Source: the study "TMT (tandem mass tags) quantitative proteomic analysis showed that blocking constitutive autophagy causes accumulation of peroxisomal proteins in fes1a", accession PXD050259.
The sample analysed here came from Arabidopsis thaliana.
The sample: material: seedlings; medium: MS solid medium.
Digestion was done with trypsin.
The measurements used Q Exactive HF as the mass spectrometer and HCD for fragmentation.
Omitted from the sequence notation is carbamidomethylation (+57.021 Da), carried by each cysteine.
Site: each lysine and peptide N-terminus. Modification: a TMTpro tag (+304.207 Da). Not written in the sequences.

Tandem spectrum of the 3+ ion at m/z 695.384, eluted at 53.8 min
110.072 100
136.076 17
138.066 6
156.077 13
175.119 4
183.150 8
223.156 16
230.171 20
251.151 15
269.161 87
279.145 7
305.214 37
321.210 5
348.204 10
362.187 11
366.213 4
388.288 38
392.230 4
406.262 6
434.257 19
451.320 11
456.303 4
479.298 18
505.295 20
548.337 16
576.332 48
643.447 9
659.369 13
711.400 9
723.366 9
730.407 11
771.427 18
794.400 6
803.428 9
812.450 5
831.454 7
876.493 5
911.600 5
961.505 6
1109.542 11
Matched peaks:
269.161 y2
479.298 y4
911.600 y5
456.303 y5 2+
434.257 b1
505.295 b2
576.332 b3
723.366 b4
794.400 b5
803.428 b9 2+
251.151 y2-H2O
659.369 b4-CH4SO
730.407 b5-CH4SO
831.454 b6-CH4SO
1109.542 b8-CH4SO
406.262 a1
548.337 a3
348.204 int(PIH)
643.447 int(KPI)
711.400 int(YDK)
812.450 int(TYDK)
110.072 imm H
136.076 imm Y
305.214 whole tag
Peptide: EAAM[+15.9949]ATYDKPIHI, firm, 99%
PTMs: oxidation on M4
Theoretical neutral mass: 2083.1269 Da
Share of listed intensity explained: 74%
Observed mass: 2083.130 Da
Stretches of unproven order: T6-D8, P10-I11, H12-I13